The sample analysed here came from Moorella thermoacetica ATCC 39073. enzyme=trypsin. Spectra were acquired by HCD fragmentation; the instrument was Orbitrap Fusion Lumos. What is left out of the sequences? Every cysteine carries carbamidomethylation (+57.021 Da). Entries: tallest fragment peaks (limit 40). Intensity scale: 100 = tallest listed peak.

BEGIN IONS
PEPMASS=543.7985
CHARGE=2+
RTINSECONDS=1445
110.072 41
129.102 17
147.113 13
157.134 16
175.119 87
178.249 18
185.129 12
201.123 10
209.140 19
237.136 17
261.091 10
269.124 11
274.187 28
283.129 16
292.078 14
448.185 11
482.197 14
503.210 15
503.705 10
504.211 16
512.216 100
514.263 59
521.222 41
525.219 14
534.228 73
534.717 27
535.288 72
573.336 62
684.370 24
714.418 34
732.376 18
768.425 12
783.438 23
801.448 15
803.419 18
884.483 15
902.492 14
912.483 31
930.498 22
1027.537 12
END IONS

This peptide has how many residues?
Residue count: 9.

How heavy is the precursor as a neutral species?
It comes to 1085.582 Da, via (m/z − 1.00728) × 2.

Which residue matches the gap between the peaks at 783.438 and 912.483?
Subtraction gives 129.045, which matches the residue mass of glutamate (E) (129.043).

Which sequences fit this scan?
RELDGIVER [99%]

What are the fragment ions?
y1: 175.119
y5: 573.336
y7: 801.448
y8: 930.498
b4: 514.263
b6: 684.370
b7: 783.438
b8: 912.483
b2-17: 269.124
a8: 884.483
precursor-17(2+): 535.288

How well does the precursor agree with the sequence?
The calculated m/z equals 543.7987; accordingly, the error equals -0.4 ppm.

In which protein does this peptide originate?
Phosphate import ATP-binding protein PstB (pstB, Q2RM86), residues 119 to 127; it is shared, with other genes numbering 1.

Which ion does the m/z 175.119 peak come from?
That's y1 at m/z 175.119, in other words the last residue (R), charge 1+.